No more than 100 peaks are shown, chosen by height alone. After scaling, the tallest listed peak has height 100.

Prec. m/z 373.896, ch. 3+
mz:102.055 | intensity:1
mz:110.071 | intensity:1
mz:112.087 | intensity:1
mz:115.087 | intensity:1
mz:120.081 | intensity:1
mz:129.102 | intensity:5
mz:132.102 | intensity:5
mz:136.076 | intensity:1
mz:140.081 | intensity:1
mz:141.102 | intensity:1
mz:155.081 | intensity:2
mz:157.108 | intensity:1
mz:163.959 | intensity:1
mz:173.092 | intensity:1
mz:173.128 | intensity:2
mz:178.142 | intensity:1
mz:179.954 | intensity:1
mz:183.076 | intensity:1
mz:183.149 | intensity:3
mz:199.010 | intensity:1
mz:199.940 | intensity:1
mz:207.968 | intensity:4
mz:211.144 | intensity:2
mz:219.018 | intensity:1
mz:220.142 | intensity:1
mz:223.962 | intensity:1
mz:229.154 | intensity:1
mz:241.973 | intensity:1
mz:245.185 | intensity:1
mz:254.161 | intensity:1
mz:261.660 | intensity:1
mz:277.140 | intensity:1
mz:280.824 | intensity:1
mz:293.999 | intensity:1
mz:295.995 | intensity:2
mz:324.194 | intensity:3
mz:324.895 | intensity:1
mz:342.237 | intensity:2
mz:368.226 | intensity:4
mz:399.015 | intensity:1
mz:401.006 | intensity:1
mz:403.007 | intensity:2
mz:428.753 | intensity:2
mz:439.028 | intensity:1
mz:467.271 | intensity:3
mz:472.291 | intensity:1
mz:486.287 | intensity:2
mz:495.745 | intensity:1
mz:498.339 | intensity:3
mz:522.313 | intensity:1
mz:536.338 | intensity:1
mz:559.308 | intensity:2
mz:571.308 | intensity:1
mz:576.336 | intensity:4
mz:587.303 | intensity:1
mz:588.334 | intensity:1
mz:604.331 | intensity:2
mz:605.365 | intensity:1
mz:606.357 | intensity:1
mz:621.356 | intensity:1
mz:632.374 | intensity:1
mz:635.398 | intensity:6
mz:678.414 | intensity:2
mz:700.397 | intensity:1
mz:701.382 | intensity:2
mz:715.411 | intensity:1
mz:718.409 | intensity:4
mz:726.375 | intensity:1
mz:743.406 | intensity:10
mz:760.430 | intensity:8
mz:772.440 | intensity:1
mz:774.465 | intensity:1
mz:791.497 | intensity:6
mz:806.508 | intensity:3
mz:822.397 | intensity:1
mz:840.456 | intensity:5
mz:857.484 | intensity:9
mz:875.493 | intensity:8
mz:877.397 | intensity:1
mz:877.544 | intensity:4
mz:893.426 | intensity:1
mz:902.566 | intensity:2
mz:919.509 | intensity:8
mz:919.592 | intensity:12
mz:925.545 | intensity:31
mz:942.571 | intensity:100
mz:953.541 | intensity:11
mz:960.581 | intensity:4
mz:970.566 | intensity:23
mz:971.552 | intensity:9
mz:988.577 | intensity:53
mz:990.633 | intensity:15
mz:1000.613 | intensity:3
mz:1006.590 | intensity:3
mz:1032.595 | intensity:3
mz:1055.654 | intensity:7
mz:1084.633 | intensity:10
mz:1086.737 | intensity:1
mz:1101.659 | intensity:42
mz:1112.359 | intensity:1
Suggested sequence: EAKRHRPLI, 99%
Modifications: none
Chemical formula: C49H86N18O12
Monoisotopic mass: 1118.6673 Da
Backbone bonds with an ion: 8 of 8
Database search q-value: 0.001
Organism: Homo sapiens
Residues the ladder does not order: none
Fragment assignments: y1 (132.10), y2 (245.19), y3 (342.24), y4 (498.34), y5 (635.40), y6 (791.50), y7 (919.59), y8 (990.63), b7 (875.49), b8 (988.58), y6-NH3 (774.47), y7-NH3 (902.57), b2-H2O (183.08), b4-H2O (467.27), b5-H2O (604.33), b6-H2O (760.43), b7-H2O (857.48), b8-H2O (970.57), b8-NH3 (971.55), a1 (102.06), a2 (173.09), a8 (960.58), H immonium (110.07), R-NH3 immonium (112.09)

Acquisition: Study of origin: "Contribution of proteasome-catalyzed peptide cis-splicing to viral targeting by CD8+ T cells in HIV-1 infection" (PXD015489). Biological source: Homo sapiens. Experimental condition: strain: C8166; material: T cell line cells; treatment: HIV-1 IIIB infection; extract: HLA class I-bound peptides (W6/32 immunoprecipitation). The peptides were measured without protease digestion. Instrument: Orbitrap Fusion Lumos.